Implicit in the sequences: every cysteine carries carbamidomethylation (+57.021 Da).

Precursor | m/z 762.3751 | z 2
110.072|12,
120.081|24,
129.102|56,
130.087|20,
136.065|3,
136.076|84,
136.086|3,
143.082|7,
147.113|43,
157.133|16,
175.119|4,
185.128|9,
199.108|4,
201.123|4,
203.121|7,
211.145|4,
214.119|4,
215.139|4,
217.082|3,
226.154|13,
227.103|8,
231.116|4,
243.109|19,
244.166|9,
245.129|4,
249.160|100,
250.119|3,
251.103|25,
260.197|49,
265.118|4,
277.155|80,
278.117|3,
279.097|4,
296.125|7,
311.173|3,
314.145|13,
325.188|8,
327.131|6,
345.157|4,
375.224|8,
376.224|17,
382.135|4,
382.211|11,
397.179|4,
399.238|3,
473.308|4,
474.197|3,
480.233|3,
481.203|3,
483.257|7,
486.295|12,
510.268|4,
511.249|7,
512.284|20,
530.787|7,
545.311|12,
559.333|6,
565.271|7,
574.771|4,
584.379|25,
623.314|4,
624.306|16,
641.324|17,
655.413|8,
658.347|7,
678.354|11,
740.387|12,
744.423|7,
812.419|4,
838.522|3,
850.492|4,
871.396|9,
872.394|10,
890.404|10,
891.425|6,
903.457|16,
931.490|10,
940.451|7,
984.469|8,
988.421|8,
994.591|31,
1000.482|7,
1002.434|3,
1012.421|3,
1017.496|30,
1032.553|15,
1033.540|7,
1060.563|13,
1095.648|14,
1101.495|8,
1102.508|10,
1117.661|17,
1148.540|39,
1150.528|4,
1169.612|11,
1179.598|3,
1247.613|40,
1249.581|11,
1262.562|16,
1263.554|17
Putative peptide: YIVMNYVEHDLK
Estimated confidence: 0.90
Modifications: none
Formula: C70H106N16O20S
Precursor error: -8.8 ppm
Matched intensity: 52%
Backbone bonds with an ion: 10 of 11
Measured neutral mass: 1522.736 Da
Residues whose order the peaks leave open: Y1-I2
Matched peaks: 110.072 -> Imm-H | 129.102 -> y1-H2O | 130.087 -> y1-NH3 | 136.076 -> Imm-Y | 147.113 -> y1 | 203.121 -> VM-CO internal | 231.116 -> VM internal | 249.160 -> a2 | 260.197 -> y2 | 277.155 -> b2 | 345.157 -> VMN internal | 375.224 -> y3 | 376.224 -> b3 | 382.135 -> EHD internal | 481.203 -> VEHD internal | 512.284 -> y4 | 574.771 -> y9++ | 623.314 -> y5-H2O | 624.306 -> y10++ | 641.324 -> y5 | 740.387 -> y6 | 903.457 -> y7 | 1000.482 -> y8-NH3 | 1017.496 -> y8 | 1148.540 -> y9 | 1247.613 -> y10

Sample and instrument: The sample originates from Homo sapiens. Sample details: run type: fraction series; strain: Hep3B; material: cells; health: hepatocellular carcinoma; method: Q Exactive, data-dependent LC-MS/MS; fraction: fraction 6. Peptide fragmentation: HCD.